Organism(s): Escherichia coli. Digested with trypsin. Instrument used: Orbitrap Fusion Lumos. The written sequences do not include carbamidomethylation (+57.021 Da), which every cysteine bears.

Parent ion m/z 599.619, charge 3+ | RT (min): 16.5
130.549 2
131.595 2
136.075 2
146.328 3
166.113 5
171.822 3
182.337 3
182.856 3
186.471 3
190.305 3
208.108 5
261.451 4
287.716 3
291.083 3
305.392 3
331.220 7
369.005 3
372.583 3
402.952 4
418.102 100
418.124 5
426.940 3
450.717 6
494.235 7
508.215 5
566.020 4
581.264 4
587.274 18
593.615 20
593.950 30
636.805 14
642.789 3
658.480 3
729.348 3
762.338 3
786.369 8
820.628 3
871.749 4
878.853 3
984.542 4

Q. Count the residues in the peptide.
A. Its length is 15 residues.

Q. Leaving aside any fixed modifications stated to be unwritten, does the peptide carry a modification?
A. Modifications to report: none.

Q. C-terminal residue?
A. The residue is arginine (R).

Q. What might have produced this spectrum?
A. QPNGQVWSPQNDDRR
How sure: confident, 99%

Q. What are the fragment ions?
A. 166.113 [y2^2], 208.108 [b2-18], 331.220 [y2], 450.717 [y7^2], 494.235 [y8^2], 508.215 [b5-17], 587.274 [y9^2], 593.615 [precursor-18^3], 593.950 [precursor-17^3], 636.805 [y10^2], 729.348 [y12^2], 786.369 [y13^2]

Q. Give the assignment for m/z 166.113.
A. The ion observed at m/z 166.113 is y2^2. It represents the last 2 residues (RR), charge 2+.

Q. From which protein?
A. Penicillin-binding protein 1B (mrcB, P02919), residues 542 to 556.

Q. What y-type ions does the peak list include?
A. y2, y7, y8, y9, y10, y12 and y13.